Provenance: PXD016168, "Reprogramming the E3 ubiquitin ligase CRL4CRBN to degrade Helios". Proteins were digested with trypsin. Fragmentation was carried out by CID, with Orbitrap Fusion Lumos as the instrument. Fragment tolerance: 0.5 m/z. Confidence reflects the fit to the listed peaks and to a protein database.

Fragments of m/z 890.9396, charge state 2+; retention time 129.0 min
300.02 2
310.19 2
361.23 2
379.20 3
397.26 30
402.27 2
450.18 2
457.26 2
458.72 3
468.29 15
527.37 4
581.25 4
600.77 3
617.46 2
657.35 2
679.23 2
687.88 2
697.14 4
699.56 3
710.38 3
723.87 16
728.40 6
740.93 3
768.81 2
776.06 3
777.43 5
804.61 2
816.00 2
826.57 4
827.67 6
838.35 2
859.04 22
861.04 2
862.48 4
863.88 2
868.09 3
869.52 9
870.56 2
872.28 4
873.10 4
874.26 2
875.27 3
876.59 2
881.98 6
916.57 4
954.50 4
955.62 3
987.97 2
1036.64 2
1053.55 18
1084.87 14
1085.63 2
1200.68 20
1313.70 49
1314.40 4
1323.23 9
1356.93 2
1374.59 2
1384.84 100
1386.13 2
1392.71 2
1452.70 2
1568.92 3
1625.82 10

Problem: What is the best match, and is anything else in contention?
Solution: (+229.16)-VQC(+57.02)C(+57.02)LYFIAPSGH (secure, 99%)

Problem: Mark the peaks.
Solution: y4-H2O (379.20), y4 (397.26), y5 (468.29), y6 (581.25), y7-H2O (710.38), y7 (728.40), b4 (777.43), a5 (862.48), prec-H2O^2 (881.98), b6 (1053.55), b7 (1200.68), b8 (1313.70), b9 (1384.84), y12 (1452.70), b11 (1568.92), b12 (1625.82)